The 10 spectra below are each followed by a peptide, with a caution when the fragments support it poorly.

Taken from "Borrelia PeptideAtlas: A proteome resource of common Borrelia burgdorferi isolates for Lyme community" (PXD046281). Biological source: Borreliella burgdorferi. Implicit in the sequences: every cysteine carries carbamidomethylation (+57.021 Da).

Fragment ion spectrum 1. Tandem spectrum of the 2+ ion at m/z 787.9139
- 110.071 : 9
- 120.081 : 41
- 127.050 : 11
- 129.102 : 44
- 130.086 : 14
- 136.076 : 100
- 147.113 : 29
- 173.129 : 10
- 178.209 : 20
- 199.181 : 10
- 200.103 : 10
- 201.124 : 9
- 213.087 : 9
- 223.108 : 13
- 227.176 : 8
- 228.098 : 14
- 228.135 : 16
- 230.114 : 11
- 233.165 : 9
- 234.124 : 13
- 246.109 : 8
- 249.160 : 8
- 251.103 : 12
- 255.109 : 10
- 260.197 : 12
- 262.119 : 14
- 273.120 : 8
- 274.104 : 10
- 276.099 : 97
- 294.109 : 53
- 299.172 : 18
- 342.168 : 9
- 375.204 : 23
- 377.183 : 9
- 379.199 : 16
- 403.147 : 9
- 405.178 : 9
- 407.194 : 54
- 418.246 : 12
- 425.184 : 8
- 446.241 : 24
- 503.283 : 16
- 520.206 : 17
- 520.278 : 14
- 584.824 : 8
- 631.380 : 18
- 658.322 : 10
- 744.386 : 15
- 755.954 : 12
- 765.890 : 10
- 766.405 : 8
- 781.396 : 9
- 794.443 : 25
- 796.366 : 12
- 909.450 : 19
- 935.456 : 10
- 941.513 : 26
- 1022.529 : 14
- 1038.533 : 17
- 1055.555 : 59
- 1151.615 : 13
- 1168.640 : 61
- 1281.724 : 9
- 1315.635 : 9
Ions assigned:
| m/z | ion |
|---|---|
| 120.08 | F immonium |
| 129.10 | y1-H2O+ |
| 130.09 | y1-NH3+ |
| 136.08 | Y immonium |
| 147.11 | y1+ |
| 260.20 | y2+ |
| 375.20 | LNF internal |
| 425.18 | NFY internal |
| 503.28 | y4+ |
| 584.82 | y9++ |
| 631.38 | y5+ |
| 794.44 | y6+ |
| 941.51 | y7+ |
| 1038.53 | y8-NH3+ |
| 1055.56 | y8+ |
| 1151.62 | y9-NH3+ |
| 1168.64 | y9+ |
| 1281.72 | y10+ |
Suggested sequence: [+42.0106]-SYILNFYKNEIK via the M+1 peak
Estimated confidence: highly likely, 90%

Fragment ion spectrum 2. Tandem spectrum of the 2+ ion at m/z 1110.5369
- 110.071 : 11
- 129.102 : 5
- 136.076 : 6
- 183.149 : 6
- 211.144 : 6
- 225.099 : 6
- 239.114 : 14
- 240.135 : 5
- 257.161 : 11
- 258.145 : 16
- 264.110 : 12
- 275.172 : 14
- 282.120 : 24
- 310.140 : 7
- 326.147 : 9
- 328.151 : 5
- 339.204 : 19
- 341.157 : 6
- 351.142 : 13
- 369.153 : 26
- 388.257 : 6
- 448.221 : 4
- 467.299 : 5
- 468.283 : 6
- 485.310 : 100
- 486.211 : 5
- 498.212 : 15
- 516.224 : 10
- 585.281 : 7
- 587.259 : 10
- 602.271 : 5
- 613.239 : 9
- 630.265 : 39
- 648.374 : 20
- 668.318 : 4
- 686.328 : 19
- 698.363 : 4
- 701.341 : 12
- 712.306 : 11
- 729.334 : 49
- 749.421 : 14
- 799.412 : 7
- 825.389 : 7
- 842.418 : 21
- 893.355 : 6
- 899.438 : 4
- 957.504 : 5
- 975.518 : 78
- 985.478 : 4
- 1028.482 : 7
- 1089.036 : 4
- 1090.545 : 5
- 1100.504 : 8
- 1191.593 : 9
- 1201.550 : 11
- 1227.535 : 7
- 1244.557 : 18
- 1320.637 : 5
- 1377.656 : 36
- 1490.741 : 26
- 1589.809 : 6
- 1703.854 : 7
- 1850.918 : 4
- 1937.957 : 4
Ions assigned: no ion series assigned
Suggested sequence: unassigned

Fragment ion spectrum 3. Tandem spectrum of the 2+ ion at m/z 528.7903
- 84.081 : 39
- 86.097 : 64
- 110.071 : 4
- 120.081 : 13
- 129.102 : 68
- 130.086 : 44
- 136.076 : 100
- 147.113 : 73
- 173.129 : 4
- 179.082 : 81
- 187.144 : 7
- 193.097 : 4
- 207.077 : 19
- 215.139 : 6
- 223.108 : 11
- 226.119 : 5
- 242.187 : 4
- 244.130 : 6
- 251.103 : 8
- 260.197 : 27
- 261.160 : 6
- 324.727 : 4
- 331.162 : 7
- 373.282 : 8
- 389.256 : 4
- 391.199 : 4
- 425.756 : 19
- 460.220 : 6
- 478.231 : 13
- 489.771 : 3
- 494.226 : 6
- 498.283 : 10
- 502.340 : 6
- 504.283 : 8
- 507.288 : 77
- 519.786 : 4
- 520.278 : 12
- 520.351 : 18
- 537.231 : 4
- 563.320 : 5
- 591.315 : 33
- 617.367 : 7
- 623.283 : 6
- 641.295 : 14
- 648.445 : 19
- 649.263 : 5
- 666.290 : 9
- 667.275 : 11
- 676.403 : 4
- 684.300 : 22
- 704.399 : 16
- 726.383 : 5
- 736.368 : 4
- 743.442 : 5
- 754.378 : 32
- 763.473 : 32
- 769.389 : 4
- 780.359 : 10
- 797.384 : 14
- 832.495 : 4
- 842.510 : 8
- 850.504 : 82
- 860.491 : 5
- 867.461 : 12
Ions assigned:
| m/z | ion |
|---|---|
| 84.08 | K-NH3 immonium |
| 86.10 | L/I immonium |
| 120.08 | F immonium |
| 129.10 | y1-H2O+ |
| 130.09 | y1-NH3+ |
| 136.08 | Y immonium |
| 147.11 | y1+ |
| 242.19 | y2-H2O+ |
| 244.13 | DK internal |
| 260.20 | y2+ |
| 261.16 | FI internal |
| 324.73 | y5++ |
| 331.16 | SDK internal |
| 373.28 | y3+ |
| 389.26 | KFI internal |
| 391.20 | DKF internal |
| 425.76 | y7++ |
| 478.23 | SDKF internal |
| 502.34 | y4-H2O+ |
| 504.28 | DKFI internal |
| 520.35 | y4+ |
| 648.45 | y5+ |
| 763.47 | y6+ |
| 832.50 | y7-H2O+ |
| 850.50 | y7+ |
Suggested sequence: [+42.0106]-YSDKFIIK via the M+1 peak
Estimated confidence: highly likely, 90%

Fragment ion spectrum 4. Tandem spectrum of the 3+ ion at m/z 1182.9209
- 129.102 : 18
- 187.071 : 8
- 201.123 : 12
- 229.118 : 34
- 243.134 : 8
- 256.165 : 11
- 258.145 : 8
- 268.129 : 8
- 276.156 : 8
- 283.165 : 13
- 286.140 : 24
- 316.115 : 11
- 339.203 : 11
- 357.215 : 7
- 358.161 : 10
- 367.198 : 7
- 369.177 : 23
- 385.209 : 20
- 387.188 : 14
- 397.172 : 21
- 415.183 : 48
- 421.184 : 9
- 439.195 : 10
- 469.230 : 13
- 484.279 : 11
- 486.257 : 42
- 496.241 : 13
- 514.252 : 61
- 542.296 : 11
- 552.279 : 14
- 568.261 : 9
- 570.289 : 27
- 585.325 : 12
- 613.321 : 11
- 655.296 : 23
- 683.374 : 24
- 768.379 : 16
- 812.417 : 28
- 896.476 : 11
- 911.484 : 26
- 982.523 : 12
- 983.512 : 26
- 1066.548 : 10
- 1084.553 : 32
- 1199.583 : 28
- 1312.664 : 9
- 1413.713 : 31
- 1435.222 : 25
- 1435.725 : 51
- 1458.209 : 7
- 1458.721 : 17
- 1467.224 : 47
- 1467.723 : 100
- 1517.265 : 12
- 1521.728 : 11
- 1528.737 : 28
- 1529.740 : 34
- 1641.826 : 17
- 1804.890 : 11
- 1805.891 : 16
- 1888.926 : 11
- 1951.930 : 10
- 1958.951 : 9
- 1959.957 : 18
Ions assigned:
| m/z | ion |
|---|---|
| 129.10 | y1-H2O+ |
| 187.07 | EG internal |
| 201.12 | a2+ |
| 229.12 | b2+ |
| 243.13 | IE internal |
| 256.17 | GVV internal |
| 258.15 | y2-H2O+ |
| 268.13 | EGV-H2O internal |
| 276.16 | y2+ |
| 286.14 | EGV internal |
| 316.12 | EEG internal |
| 358.16 | b3+ |
| 385.21 | EGVV internal |
| 387.19 | y3-H2O+ |
| 397.17 | b4-H2O+ |
| 415.18 | b4+ |
| 486.26 | a5+ |
| 496.24 | b5-H2O+ |
| 514.25 | b5+ |
| 568.26 | y4+ |
| 585.33 | a6+ |
| 613.32 | b6+ |
| 655.30 | y5+ |
| 768.38 | y6+ |
| 812.42 | y14-H2O++ |
| 896.48 | y7+ |
| 983.51 | y8+ |
| 1066.55 | y9-H2O+ |
| 1084.55 | y9+ |
| 1199.58 | y10+ |
| 1312.66 | y11+ |
| 1413.71 | y12+ |
| 1435.22 | y27-CH4SO++ |
| 1435.73 | y27-CH4SO++ isotope |
| 1458.21 | y27-H2O++ |
| 1458.72 | y27-NH3++ |
| 1467.22 | y27++ |
| 1467.72 | y27++ isotope |
| 1528.74 | y13+ |
| 1529.74 | y13+ isotope |
| 1641.83 | y14+ |
| 1804.89 | y15+ |
| 1805.89 | y15+ isotope |
| 1951.93 | y16+ |
| 1958.95 | y17-CH4SO+ |
| 1959.96 | y17-CH4SO+ isotope |
Suggested sequence: VEEGVVPGGGSTLIEVAM[+15.9949]YLDTIDTSKLSYEEK via the M+1 peak
Estimated confidence: almost certain, 99%

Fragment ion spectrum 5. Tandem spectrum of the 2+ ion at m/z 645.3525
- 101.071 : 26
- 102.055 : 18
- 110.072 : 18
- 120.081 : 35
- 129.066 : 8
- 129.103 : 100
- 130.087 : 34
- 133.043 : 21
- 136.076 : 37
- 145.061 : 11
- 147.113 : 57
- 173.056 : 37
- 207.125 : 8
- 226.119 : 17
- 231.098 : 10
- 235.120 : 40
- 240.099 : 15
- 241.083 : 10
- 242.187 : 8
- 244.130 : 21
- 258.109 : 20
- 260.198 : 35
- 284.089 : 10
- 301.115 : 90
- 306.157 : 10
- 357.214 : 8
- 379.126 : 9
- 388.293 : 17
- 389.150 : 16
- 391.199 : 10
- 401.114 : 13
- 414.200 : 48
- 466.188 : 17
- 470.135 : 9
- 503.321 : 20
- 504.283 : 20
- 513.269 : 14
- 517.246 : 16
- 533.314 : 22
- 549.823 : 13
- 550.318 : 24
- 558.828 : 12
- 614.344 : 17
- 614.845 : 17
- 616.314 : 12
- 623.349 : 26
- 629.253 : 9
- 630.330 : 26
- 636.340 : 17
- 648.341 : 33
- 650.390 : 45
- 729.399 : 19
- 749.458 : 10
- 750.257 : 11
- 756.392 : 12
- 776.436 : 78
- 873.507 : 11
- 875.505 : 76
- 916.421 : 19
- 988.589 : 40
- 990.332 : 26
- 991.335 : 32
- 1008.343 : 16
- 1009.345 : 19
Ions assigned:
| m/z | ion |
|---|---|
| 102.06 | E immonium |
| 129.10 | y1-H2O+ |
| 130.09 | y1-NH3+ |
| 133.04 | C(cam) immonium |
| 147.11 | y1+ |
| 242.19 | y2-H2O+ |
| 260.20 | y2+ |
| 389.15 | DCL internal |
| 517.25 | KDCL internal |
| 533.31 | y4+ |
| 550.32 | y9-H2O++ |
| 630.33 | y5-H2O+ |
| 636.34 | precursor-NH3++ |
| 648.34 | y5+ |
| 776.44 | y6+ |
| 875.51 | y7+ |
| 988.59 | y8+ |
Suggested sequence: [+42.0106]-EQ[+0.9840]LVKDCLIK via the M+1 peak
Estimated confidence: highly likely, 90%

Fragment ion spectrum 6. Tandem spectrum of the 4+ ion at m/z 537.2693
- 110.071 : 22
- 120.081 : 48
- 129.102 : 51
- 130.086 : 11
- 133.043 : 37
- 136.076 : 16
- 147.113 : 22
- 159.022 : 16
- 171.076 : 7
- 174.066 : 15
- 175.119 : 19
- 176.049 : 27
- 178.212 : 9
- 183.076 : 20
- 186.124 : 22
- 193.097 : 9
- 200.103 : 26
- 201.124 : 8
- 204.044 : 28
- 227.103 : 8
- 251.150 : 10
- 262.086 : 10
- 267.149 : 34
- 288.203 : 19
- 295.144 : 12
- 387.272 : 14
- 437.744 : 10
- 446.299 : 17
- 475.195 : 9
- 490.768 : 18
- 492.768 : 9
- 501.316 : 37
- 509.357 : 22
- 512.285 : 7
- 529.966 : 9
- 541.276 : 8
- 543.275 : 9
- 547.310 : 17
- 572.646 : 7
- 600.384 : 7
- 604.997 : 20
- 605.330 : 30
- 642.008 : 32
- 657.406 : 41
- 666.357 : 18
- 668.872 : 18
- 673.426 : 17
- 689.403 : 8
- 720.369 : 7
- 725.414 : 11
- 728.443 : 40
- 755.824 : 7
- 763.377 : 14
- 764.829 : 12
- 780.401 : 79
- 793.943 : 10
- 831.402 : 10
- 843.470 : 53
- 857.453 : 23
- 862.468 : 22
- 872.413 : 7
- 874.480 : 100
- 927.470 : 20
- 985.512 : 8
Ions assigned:
| m/z | ion |
|---|---|
| 110.07 | H immonium |
| 133.04 | C(cam) immonium |
| 175.12 | y1+ |
| 288.20 | y2+ |
| 387.27 | y3+ |
| 490.77 | y9++ |
| 501.32 | y4+ |
| 547.31 | y10++ |
| 572.65 | y15+++ |
| 600.38 | y5+ |
| 605.00 | y16+++ |
| 605.33 | y16+++ isotope |
| 657.41 | y6+ |
| 668.87 | y12++ |
| 720.37 | PEHIKD internal |
| 725.41 | y13++ |
| 728.44 | y7+ |
| 793.94 | y14++ |
| 843.47 | y8+ |
Suggested sequence: [+42.0106]-CEPEHIKDLHDAGVNVIR via the M+2 peak
Estimated confidence: almost certain, 99%

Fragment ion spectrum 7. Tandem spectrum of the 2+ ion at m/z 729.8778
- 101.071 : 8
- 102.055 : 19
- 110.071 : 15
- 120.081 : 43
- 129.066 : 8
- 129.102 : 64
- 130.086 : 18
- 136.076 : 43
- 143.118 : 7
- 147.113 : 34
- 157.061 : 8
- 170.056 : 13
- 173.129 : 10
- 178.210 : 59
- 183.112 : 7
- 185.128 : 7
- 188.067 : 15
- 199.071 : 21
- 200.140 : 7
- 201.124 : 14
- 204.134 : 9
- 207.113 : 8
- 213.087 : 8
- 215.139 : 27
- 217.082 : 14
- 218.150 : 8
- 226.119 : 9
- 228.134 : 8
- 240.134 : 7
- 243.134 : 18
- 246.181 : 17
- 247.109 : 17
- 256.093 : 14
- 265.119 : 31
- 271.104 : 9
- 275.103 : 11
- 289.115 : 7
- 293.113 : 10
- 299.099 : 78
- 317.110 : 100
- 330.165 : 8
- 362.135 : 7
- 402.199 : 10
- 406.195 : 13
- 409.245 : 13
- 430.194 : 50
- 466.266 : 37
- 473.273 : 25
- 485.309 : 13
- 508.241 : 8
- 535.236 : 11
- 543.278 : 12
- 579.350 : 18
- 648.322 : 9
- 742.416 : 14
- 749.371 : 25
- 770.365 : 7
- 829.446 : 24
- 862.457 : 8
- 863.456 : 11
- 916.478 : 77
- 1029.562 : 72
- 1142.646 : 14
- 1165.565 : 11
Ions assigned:
| m/z | ion |
|---|---|
| 102.06 | E immonium |
| 129.10 | y1-H2O+ |
| 130.09 | y1-NH3+ |
| 136.08 | Y immonium |
| 147.11 | y1+ |
| 246.18 | y2+ |
| 330.17 | SEI internal |
| 409.25 | y3+ |
| 466.27 | y4+ |
| 579.35 | y5+ |
| 742.42 | y6+ |
| 829.45 | y7+ |
| 916.48 | y8+ |
| 1029.56 | y9+ |
| 1142.65 | y10+ |
Suggested sequence: [+42.0106]-GSEILSSYIGYVK via the M+1 peak
Estimated confidence: almost certain, 99%

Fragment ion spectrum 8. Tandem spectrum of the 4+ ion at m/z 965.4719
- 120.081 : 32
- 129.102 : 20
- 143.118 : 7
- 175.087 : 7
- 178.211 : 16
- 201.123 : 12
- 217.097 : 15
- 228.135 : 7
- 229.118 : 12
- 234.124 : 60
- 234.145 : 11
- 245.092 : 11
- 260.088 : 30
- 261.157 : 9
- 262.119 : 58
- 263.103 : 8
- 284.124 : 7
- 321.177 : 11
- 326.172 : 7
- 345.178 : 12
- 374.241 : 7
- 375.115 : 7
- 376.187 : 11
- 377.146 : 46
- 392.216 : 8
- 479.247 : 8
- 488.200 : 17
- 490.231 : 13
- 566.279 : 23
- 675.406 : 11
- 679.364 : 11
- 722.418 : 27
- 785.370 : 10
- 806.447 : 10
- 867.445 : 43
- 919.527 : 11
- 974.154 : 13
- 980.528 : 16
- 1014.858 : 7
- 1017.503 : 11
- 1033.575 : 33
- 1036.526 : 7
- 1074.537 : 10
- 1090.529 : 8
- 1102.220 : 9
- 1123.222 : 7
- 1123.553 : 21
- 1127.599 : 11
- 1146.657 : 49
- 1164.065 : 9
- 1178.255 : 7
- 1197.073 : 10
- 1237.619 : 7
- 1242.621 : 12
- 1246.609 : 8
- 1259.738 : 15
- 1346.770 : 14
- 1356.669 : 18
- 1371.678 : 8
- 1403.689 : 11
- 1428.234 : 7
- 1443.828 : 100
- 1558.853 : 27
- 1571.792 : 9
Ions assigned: no ion series assigned
Suggested sequence: no reliable match

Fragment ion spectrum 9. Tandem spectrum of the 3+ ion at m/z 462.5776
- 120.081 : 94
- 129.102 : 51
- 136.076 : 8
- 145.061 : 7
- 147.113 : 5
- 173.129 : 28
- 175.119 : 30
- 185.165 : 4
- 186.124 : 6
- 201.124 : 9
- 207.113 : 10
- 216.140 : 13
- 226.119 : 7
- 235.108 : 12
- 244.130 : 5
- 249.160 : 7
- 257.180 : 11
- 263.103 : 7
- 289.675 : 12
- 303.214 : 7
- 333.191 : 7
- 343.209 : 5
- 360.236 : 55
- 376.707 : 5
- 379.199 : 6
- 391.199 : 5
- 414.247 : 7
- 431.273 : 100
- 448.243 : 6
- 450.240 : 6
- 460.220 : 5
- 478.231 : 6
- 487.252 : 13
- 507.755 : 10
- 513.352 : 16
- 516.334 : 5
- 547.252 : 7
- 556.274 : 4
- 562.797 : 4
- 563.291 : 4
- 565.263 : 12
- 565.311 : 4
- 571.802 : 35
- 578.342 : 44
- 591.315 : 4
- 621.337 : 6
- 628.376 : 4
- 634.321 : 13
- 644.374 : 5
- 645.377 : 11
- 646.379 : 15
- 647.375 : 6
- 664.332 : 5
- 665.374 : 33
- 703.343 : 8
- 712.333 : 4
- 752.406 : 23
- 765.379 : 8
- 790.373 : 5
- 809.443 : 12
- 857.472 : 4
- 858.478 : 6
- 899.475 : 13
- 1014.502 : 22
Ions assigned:
| m/z | ion |
|---|---|
| 120.08 | F immonium |
| 175.12 | y1+ |
| 186.12 | GK internal |
| 207.11 | FS-CO internal |
| 216.14 | y4++ |
| 235.11 | FS internal |
| 244.13 | KD internal |
| 263.10 | DF internal |
| 289.68 | y5++ |
| 303.21 | y2+ |
| 333.19 | y6++ |
| 343.21 | y3-NH3+ |
| 360.24 | y3+ |
| 376.71 | y7++ |
| 391.20 | KDF internal |
| 414.25 | y4-NH3+ |
| 431.27 | y4+ |
| 450.24 | y8++ |
| 478.23 | KDFS internal |
| 507.76 | y9++ |
| 562.80 | y10-H2O++ |
| 563.29 | y10-NH3++ |
| 571.80 | y10++ |
| 578.34 | y5+ |
| 621.34 | y11++ |
| 665.37 | y6+ |
| 752.41 | y7+ |
| 899.48 | y8+ |
| 1014.50 | y9+ |
Suggested sequence: [+42.0106]-TVKDFSSFAGKR via the M+1 peak
Estimated confidence: highly likely, 90%

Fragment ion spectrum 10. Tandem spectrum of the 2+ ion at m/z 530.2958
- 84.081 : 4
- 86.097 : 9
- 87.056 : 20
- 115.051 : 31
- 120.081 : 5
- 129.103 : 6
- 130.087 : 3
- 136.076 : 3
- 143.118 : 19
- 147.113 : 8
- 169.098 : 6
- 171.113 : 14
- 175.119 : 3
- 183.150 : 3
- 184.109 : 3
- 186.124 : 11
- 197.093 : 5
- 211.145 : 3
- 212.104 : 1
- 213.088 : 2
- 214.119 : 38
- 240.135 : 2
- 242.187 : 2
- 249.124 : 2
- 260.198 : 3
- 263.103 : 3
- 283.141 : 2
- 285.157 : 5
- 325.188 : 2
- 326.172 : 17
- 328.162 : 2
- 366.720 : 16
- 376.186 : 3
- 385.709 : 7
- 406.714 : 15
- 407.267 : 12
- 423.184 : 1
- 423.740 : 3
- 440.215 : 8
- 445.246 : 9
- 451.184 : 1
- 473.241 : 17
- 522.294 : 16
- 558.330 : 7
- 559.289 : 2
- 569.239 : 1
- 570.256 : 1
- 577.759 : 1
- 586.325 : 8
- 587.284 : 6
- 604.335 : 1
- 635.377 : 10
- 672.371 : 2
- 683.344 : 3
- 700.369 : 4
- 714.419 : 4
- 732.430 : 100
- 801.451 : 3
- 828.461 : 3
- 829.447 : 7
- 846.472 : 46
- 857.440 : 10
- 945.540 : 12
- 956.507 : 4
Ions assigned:
| m/z | ion |
|---|---|
| 84.08 | K-NH3 immonium |
| 86.10 | L/I immonium |
| 87.06 | N immonium |
| 120.08 | F immonium |
| 129.10 | y1-H2O+ |
| 130.09 | y1-NH3+ |
| 147.11 | y1+ |
| 183.15 | PL-CO internal |
| 184.11 | NP-CO internal |
| 186.12 | VN-CO internal |
| 211.15 | PL internal |
| 212.10 | NP internal |
| 214.12 | VN internal |
| 242.19 | y2-H2O+ |
| 260.20 | y2+ |
| 263.10 | DF internal |
| 325.19 | NPL internal |
| 326.17 | PLD internal |
| 366.72 | y6++ |
| 376.19 | LDF internal |
| 407.27 | y3+ |
| 423.74 | y7++ |
| 440.22 | NPLD internal |
| 473.24 | PLDF internal |
| 522.29 | y4+ |
| 586.33 | PLDFL internal |
| 635.38 | y5+ |
| 714.42 | y6-H2O+ |
| 732.43 | y6+ |
| 828.46 | y7-H2O+ |
| 829.45 | y7-NH3+ |
| 846.47 | y7+ |
| 945.54 | y8+ |
Suggested sequence: [+42.0106]-AVNPLDFLK via the M+1 peak
Estimated confidence: highly likely, 90%